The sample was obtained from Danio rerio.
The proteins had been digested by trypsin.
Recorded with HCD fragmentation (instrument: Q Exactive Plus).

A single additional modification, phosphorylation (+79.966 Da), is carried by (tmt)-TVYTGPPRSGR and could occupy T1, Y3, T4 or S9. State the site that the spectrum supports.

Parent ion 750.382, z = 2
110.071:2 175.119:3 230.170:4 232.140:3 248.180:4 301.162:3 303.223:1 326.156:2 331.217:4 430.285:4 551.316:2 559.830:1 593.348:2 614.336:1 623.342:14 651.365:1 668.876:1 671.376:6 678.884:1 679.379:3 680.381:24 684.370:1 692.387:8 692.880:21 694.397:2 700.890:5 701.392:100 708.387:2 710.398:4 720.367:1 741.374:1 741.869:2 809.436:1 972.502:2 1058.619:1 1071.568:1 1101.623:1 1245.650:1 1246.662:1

Position of the modification: S9. Written out: (tmt)-TVYTGPPRS(ph)GR. With the modification on S9 there is a fit to b8^2 at 551.316, b4 at 694.397 and b8 at 1101.623; with it on T4 there is not. When tested against b8^2 at 551.316, b3 at 593.348 and b4 at 694.397, the placement at S9 holds and the placement at Y3 does not. A fit to b1 at 331.217, b2 at 430.285 and b3 at 593.348 is obtained with S9 and not with T1.

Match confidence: very strong
Interpreted peaks: precursor-H3PO4^2 (701.392), tag ion (230.170), b2 (430.285), b1 (331.217), y1 (175.119), y3-H3PO4 (301.162), y2 (232.140), b3 (593.348), precursor-NH3^2 (741.869), b4 (694.397), b8^2 (551.316), y9-H3PO4 (972.502), y7-H3PO4 (708.387), precursor-H2O^2 (741.374), y10-H3PO4 (1071.568), b8 (1101.623), a1 (303.223), y6-H3PO4 (651.365), b10-H3PO4^2 (614.336), y8-H3PO4 (809.436)